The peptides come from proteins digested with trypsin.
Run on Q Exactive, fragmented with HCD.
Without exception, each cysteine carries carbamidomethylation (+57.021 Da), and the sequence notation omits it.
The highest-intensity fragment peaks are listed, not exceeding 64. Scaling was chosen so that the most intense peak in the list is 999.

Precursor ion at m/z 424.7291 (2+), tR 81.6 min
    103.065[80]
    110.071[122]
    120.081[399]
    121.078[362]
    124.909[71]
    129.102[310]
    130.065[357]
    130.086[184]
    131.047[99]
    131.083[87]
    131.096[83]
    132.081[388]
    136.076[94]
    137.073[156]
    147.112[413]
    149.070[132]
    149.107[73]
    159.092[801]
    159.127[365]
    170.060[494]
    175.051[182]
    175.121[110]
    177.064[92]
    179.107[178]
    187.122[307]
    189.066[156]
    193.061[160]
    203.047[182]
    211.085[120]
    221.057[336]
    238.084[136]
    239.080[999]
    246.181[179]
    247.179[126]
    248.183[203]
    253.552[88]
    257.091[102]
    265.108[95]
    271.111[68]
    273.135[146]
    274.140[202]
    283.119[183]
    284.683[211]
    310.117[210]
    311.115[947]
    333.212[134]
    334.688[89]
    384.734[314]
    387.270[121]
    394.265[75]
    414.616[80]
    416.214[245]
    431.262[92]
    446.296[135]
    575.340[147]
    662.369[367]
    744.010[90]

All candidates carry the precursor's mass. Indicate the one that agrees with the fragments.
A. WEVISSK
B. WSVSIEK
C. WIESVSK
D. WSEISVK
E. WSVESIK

WSEISVK, candidate D. Matches (b and y ions) = 2 for A, 3 for B, 3 for C, 6 for D and 3 for E.

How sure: 99%
Explained peaks: 129.102 [y1-H2O], 130.086 [y1-NH3], 147.112 [y1], 159.092 [Imm-W], 246.181 [y2], 333.212 [y3], 416.214 [precursor-NH3²⁺], 446.296 [y4], 575.340 [y5], 662.369 [y6]